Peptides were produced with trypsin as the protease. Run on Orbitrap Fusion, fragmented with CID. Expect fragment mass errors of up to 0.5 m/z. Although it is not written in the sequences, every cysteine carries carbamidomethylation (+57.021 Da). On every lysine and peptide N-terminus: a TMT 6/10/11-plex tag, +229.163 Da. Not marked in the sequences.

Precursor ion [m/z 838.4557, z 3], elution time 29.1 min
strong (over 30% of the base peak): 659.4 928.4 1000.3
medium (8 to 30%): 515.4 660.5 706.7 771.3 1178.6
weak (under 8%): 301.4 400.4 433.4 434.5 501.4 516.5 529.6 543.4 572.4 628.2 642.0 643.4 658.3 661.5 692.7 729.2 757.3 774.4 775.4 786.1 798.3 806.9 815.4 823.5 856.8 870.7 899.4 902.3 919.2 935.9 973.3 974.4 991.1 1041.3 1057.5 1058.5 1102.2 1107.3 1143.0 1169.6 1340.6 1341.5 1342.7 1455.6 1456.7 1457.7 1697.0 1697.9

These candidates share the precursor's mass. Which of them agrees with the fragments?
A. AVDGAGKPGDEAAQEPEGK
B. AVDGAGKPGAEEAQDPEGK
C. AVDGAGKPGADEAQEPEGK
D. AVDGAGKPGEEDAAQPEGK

Candidate B: AVDGAGKPGAEEAQDPEGK.

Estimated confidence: 99%
Matched peaks:
ion	m/z
b1	301.4
b2	400.4
y2	433.4
y2 isotope	434.5
b3	515.4
b3 isotope	516.5
b7(2+)	529.6
b10(2+)	642.0
y4	659.4
y4 isotope	660.5
b11(2+)	706.7
y5-NH3	757.3
b12(2+)	771.3
y5	774.4
y5 isotope	775.4
b14(2+)	870.7
b15-H2O(2+)	919.2
b15(2+)	928.4
y16(2+)	1000.3
b17(2+)	1041.3
y18(2+)	1107.3
y12	1456.7
y12 isotope	1457.7